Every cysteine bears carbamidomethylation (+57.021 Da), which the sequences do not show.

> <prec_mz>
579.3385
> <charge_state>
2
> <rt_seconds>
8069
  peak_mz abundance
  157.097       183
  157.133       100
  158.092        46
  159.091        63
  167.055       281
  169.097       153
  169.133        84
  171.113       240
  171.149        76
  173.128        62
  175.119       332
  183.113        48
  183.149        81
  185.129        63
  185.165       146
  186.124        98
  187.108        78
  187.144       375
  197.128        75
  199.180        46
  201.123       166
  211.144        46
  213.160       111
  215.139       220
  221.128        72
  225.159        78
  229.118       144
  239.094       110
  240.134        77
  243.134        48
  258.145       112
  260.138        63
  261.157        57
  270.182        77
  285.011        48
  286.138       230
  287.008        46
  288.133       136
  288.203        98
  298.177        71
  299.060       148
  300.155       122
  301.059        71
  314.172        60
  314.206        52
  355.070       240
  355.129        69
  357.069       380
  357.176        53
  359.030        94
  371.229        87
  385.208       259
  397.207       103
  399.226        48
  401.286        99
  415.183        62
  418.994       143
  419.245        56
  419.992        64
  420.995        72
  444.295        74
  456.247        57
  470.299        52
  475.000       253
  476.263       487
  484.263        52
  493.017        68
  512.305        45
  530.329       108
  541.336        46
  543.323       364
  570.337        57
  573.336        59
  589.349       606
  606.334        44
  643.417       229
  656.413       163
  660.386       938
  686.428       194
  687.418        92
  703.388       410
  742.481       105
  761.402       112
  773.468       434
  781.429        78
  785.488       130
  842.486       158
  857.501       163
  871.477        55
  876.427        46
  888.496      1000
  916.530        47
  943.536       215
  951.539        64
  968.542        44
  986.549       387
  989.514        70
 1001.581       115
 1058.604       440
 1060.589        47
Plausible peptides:
1. VGIDLALGMLR - confident
Formula: C51H92N14O14S; Precursor error: -1.2 ppm; Intensity explained: 37%; Bonds covered: 10 of 10; Protein's organism: Aquifex aeolicus
What each peak is:
888.496 y8
660.386 y6
589.349 y5
476.263 y4
1058.604 y10
773.468 y7
175.119 y1
385.208 b4
286.138 internal-GID
157.097 b2
300.155 internal-DLA
1001.581 y9
288.203 y2
270.182 b3
570.337 p-H2O^2
419.245 y3
871.477 y8-NH3
399.226 internal-GIDL
158.092 y1-NH3

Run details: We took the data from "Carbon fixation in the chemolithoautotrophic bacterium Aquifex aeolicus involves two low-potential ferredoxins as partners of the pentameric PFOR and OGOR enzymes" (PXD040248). The biological source of the sample is Aquifex aeolicus. Sample conditions: strain: VF5; material: cells; medium: SME mineral medium with thiosulfate under H2/CO2; time: late exponential phase; extract: total protein extract (5% SDS), S-Trap digestion. Peptides were generated by digestion with trypsin. Spectra from Q Exactive, fragmentation method HCD.